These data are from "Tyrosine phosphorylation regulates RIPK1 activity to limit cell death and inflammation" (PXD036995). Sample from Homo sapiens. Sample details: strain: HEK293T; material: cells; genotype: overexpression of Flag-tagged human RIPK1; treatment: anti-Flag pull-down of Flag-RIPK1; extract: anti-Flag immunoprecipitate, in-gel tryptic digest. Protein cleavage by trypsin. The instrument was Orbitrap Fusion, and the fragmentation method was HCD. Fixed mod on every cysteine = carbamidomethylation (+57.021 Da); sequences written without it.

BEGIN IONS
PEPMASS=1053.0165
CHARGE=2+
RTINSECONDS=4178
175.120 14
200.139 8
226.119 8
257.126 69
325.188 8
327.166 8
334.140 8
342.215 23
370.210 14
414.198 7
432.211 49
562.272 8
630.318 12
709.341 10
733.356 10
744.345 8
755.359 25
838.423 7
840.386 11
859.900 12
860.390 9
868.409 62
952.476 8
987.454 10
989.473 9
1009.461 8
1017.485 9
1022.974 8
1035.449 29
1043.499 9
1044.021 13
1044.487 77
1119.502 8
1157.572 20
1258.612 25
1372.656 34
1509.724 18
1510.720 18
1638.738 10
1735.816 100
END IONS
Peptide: AANIPEHNTIGFMFACVGR
Confidence: almost certain, 99%
Modifications: only the fixed ones
Calculated mass: 2103.9983 Da
Mass error: +9.6 ppm
Explained intensity: 75%
From protein: F-box only protein 22 (FBXO22, Q8NEZ5)
Protein positions: 311-329
Neutral mass: 2104.018 Da
Matched peaks: 175.120: y1 | 562.272: y5 | 709.341: y6 | 840.386: y7 | 987.454: y8 | 1044.487: y9 | 1157.572: y10 | 1258.612: y11 | 1372.656: y12 | 1509.724: y13 | 755.359: y13^2 | 1638.738: y14 | 1735.816: y15 | 868.409: y15^2 | 1017.485: y18^2 | 257.126: b3 | 370.210: b4 | 733.356: b7 | 859.900: y15-NH3^2 | 342.215: a4 | 1044.021: precursor-H2O^2 | 325.188: int(NIP) | 1510.720: y13 M+1